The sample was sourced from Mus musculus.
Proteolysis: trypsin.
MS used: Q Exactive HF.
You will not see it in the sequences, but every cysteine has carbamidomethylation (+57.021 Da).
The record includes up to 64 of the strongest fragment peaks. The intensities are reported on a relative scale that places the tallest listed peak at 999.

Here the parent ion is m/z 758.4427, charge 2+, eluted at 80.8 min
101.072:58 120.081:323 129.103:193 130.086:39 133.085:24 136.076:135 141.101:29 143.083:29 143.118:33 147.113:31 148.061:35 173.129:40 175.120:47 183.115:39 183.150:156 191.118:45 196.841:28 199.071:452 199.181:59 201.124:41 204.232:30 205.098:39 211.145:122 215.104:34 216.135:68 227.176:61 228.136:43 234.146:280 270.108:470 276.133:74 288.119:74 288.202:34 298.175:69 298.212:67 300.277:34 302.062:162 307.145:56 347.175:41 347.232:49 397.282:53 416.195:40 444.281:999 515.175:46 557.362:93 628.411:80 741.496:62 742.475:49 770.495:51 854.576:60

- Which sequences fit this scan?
  DTAFQVLLALPLSK, 99%

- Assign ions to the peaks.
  {"y4": 444.281, "b3-H2O": 270.108, "b2-H2O": 199.071, "imm(F)": 120.081, "y2": 234.146, "y1-H2O": 129.103, "LP-CO internal": 183.150, "LP internal": 211.145, "y5": 557.362, "y6": 628.411, "FQ internal": 276.133, "b3": 288.119, "PLS internal": 298.175, "y2-H2O": 216.135, "LLA internal": 298.212, "y7": 741.496, "LL internal": 227.176, "y8": 854.576, "LL-CO internal": 199.181, "imm(Q)": 101.072, "VLLA internal": 397.282, "y3": 347.232, "QV internal": 228.136, "AFQ internal": 347.175, "LS internal": 201.124, "LS-CO internal": 173.129, "LS-H2O internal": 183.115, "y1-NH3": 130.086, "y1": 147.113}

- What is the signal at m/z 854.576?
  What appears at m/z 854.576 is y8, namely the last 8 residues (LLALPLSK), charge 1+.